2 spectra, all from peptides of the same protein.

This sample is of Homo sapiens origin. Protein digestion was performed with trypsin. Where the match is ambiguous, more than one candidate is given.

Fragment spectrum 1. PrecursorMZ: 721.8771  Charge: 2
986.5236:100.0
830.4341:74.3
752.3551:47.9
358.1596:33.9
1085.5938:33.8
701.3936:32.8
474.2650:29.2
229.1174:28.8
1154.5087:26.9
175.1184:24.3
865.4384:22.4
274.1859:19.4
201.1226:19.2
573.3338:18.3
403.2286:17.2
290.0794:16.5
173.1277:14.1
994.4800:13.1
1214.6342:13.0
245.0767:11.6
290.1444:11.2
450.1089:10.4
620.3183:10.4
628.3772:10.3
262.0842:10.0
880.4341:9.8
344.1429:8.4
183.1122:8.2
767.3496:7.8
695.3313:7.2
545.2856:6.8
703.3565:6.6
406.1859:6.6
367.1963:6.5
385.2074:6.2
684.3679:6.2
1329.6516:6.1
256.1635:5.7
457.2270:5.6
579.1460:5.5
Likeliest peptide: LDEVK(fo)EQVAEVR (0.90)
Fragment ions: 175.1184 [y1+] | 201.1226 [a2+] | 229.1174 [b2+] | 245.0767 [int(DE)] | 256.1635 [int(VK(fo))] | 274.1859 [y2+] | 344.1429 [int(DEV)] | 358.1596 [b3+] | 367.1963 [int(EVK(fo)-H2O)] | 385.2074 [int(EVK(fo))] | 403.2286 [y3+] | 457.2270 [b4+] | 474.2650 [y4+] | 573.3338 [y5+] | 684.3679 [y6-NH3+] | 701.3936 [y6+] | 830.4341 [y7+] | 986.5236 [y8+] | 1085.5938 [y9+] | 1214.6342 [y10+] | 1329.6516 [y11+]

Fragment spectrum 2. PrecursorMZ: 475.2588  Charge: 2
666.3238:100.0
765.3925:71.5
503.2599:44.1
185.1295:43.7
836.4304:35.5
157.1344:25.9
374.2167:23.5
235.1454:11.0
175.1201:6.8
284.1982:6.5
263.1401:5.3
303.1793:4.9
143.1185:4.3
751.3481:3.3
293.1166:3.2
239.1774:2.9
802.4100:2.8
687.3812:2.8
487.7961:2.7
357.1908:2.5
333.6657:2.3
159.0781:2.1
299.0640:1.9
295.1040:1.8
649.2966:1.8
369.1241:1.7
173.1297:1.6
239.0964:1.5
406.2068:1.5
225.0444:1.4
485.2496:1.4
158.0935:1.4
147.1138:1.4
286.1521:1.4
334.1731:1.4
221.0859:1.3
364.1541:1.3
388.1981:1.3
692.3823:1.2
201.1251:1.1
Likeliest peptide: LAVYQ(deam)AGAR (0.99)
Fragment ions: 157.1344 [a2+] | 158.0935 [y1-NH3+] | 175.1201 [y1+] | 185.1295 [b2+] | 235.1454 [int(VY-CO)] | 263.1401 [int(VY)] | 284.1982 [b3+] | 286.1521 [y3-NH3+] | 293.1166 [int(YQ(deam))] | 303.1793 [y3+] | 333.6657 [y6++] | 357.1908 [y4-NH3+] | 364.1541 [int(YQ(deam)A)] | 374.2167 [y4+] | 503.2599 [y5+] | 649.2966 [y6-NH3+] | 666.3238 [y6+] | 765.3925 [y7+] | 836.4304 [y8+]

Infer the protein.
Apolipoprotein E (APOE, P02649).

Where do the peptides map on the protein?
LAVYQAGAR (177-185), LDEVKEQVAEVR (247-258).

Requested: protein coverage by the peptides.
Of 317 residues, they cover 21 (7%).